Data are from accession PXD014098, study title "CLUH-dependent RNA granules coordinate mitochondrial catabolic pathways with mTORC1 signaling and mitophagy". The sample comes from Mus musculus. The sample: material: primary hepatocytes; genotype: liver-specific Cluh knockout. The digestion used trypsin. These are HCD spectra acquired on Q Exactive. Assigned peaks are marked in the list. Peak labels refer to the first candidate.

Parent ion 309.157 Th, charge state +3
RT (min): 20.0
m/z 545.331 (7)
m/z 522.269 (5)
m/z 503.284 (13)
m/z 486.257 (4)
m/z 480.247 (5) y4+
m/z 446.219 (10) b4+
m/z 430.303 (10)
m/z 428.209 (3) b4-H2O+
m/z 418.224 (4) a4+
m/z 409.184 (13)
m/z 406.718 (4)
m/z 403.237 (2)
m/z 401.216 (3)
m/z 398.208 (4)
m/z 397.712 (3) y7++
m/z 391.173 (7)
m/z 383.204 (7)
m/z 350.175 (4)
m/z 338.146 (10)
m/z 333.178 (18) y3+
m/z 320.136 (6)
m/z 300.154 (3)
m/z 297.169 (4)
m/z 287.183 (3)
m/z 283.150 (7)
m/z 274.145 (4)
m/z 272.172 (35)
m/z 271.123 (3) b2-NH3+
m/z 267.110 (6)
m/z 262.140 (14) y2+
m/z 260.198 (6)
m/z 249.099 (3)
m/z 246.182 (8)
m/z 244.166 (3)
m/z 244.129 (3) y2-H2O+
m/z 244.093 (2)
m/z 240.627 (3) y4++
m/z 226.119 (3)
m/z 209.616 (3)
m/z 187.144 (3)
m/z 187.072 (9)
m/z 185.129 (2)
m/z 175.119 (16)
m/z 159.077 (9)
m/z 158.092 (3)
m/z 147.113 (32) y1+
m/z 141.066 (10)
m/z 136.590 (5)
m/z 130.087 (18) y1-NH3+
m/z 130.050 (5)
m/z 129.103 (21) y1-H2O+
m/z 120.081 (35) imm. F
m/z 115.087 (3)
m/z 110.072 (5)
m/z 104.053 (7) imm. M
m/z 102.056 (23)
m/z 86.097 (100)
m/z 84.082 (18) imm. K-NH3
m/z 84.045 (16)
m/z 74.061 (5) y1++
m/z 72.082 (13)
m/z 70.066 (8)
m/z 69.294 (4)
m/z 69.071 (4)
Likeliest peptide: MRGTFADK
Est. probability: 99%
Could also be: none
Modified residues: none
Molecular formula: C39H64N12O12S
Calculated monoisotopic mass: 924.4487 Da
Share of listed intensity explained: 32%
Backbone bonds with an ion: 5 of 7
Protein: U2 small nuclear ribonucleoprotein B'' (Snrpb2, Q9CQI7)
Protein positions: 94-101
Protein's organism: Mus musculus
Measured neutral mass: 924.449 Da
Residues the ladder does not order: R2-T4
Another precursor seems to contribute: EHAALEPR (3+), giving 175.119 [y1+] | 267.110 [b2+] | 272.172 [y2+] | 338.146 [b3+] | 401.216 [y3+] | 409.184 [b4+] | 522.269 [b5+]